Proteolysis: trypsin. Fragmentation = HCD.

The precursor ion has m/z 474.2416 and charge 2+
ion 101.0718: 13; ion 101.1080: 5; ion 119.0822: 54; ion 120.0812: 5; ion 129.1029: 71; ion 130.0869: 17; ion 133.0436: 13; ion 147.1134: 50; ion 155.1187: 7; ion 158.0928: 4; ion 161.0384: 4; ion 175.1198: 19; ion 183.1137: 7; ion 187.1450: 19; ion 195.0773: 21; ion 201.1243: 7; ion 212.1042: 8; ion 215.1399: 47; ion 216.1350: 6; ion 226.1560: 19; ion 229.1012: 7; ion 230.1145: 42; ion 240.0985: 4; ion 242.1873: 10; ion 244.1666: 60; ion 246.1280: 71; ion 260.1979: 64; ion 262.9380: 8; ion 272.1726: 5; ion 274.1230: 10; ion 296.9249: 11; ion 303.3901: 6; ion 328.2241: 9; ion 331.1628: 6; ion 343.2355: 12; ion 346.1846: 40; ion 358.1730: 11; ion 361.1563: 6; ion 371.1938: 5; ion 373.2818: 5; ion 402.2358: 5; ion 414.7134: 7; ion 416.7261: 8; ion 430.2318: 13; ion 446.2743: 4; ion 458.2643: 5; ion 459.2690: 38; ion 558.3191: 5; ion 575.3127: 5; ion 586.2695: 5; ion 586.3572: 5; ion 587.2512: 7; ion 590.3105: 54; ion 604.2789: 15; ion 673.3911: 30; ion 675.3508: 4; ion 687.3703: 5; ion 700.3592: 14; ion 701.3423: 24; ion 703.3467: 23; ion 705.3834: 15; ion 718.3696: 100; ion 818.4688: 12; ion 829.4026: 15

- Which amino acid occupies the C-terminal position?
  Residue: arginine (R).

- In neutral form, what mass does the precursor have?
  The m/z less the proton mass (1.00728), all multiplied by 2, is 946.469 Da.

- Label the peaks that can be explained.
  718.3696 y6; 590.3105 y5; 230.1145 b2; 346.1846 y3; 459.2690 y4; 701.3423 y6-NH3; 175.1198 y1; 829.4026 y7-NH3; 101.0718 imm Q; 358.1730 b3; 212.1042 b2-H2O; 158.0928 y1-NH3

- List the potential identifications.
  1. TQQMIGNR: secure

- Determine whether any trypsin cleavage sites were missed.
  The peptide contains none.

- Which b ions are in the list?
  b2 and b3.

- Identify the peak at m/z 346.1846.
  m/z 346.1846 corresponds to y3, i.e. the last 3 residues (GNR), charge 1+.

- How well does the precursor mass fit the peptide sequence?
  The expected m/z is 474.2400, making the error +3.4 ppm.